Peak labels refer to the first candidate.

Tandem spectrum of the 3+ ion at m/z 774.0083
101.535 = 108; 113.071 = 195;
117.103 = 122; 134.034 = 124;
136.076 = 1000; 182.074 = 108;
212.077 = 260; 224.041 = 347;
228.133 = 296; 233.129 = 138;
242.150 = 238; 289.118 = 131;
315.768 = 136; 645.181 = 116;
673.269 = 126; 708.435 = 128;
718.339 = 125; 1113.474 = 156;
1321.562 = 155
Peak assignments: 718.339 y6; 1113.474 y9 +TYM; 136.076 Y immonium
Top candidate: GMIQSLDDPYSTYMDQEQAK (confidence 0.60)
Measured neutral mass: 2319.003 Da

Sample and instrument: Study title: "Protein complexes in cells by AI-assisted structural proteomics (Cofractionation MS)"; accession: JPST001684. Sample organism: Bacillus subtilis subsp. subtilis str. 168. Proteins were digested with trypsin. Data were collected on Q Exactive.